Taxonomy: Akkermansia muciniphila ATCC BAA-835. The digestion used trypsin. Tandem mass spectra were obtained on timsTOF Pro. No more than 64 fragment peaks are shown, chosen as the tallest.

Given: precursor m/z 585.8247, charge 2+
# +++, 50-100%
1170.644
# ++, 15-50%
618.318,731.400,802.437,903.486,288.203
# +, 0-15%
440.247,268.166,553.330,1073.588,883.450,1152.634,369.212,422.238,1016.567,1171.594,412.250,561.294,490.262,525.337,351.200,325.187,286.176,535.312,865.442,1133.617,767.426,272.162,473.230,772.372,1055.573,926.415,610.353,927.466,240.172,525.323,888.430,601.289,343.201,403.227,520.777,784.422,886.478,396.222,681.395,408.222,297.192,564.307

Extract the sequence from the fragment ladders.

The 2+ precursor at m/z 585.8247 corresponds to a neutral mass of 1169.635 Da.

y series read C-terminus first; origin at water plus a proton (19.018):
y2 288.203: +269.185 = a gap consistent with L/I + R
y3 403.227: +115.024 = D
y4 490.262: +87.035 = S
y5 561.294: +71.032 = A
y6 618.318: +57.024 = G
y7 731.400: +113.082 = L/I
y8 802.437: +71.037 = A
y9 903.486: +101.049 = T
y10 1016.567: +113.081 = L/I
y11 1073.588: +57.021 = G
Gap from the last y ion to MH+: 97.05 = P

The b-ion series, read from the N-terminus, with a start of 1.007 (one proton):
b? 268.166: +267.159 = unidentified residues
b? 369.212: +101.046 = T
b? 440.247: +71.035 = A
b? 553.330: +113.083 = L/I
b? 610.353: +57.023 = G
b? 681.395: +71.042 = A
b? 883.450: +202.055 = a gap consistent with D + S
Remaining mass between the last b ion and MH+ - H2O: 269.18 = a gap consistent with L/I + R

Sequence with mass gaps: PGLTALGASD(269.185 Da). Read L as L or I.

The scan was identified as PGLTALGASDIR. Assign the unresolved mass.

Gap 269.185 -> IR (269.185)
The whole peptide comes to 1169.640 Da, against 1169.635 measured.

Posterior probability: 99%
Peak identities:
prec: 1170.644
y6: 618.318
y7: 731.400
y8: 802.437
y9: 903.486
y2: 288.203
b5: 440.247
b3: 268.166
b6: 553.330
y11: 1073.588
b10: 883.450
b4: 369.212
b5-18: 422.238
y10: 1016.567
y5: 561.294
y4: 490.262
a6: 525.337
b4-18: 351.200
internal-LTA: 286.176
b10-18: 865.442
y4-17: 473.230
y11-18: 1055.573
b7: 610.353
a3: 240.172
y6-17: 601.289
y3: 403.227
y8-18: 784.422
b8: 681.395